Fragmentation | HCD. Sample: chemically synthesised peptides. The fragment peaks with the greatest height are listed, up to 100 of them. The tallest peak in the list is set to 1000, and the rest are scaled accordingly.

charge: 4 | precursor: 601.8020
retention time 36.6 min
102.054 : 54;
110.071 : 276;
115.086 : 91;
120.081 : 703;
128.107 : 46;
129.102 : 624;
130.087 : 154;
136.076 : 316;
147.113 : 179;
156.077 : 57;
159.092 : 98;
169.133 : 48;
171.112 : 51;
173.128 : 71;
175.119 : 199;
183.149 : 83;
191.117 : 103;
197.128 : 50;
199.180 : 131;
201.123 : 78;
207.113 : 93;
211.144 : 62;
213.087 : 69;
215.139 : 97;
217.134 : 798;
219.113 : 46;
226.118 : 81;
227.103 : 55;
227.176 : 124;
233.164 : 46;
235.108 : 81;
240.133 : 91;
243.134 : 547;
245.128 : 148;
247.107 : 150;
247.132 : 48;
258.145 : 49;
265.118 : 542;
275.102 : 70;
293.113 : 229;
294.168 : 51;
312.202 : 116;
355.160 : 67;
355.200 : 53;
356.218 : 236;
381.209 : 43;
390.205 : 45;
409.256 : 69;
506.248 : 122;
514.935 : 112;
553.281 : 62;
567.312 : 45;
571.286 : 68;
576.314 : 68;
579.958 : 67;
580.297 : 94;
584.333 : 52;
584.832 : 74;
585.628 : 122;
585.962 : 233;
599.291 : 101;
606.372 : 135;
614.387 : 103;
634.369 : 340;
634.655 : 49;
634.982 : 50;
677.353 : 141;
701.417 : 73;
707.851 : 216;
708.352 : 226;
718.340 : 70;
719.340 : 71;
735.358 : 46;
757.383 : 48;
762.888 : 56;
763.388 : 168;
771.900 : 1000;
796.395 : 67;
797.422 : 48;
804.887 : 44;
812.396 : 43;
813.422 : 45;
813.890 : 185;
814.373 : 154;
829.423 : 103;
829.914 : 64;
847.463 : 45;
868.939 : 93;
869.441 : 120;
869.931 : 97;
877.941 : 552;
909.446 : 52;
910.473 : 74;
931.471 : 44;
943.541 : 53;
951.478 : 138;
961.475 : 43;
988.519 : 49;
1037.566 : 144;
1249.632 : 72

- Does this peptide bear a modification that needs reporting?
  No modifications to list.

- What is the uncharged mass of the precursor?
  The expression (m/z − 1.00728) × 4 evaluates to 2403.179 Da.

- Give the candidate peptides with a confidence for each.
  EYIPFPDHRPDQISRWYGK (0.99)

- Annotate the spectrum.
  - 147.113: y1
- 553.281: y4
- 796.395: y6
- 1037.566: y8
- 1249.632: y10
- 771.900: y12++
- 514.935: y12+++
- 829.423: y13++
- 877.941: y14++
- 585.628: y14+++
- 951.478: y15++
- 634.655: y15+++
- 293.113: b2
- 804.887: b13++
- 129.102: y1-H2O
- 130.087: y1-NH3
- 762.888: y12-H2O++
- 763.388: y12-NH3++
- 868.939: y14-H2O++
- 869.441: y14-NH3++
- 275.102: b2-H2O
- 102.054: a1
- 265.118: a2
- 506.248: int(RWY)
- 110.071: immonium H
- 120.081: immonium F
- 136.076: immonium Y
- 159.092: immonium W
- 585.962: y14+++ isotope

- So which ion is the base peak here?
  It is y12++ at m/z 771.900: the last 12 residues (HRPDQISRWYGK), charge 2+.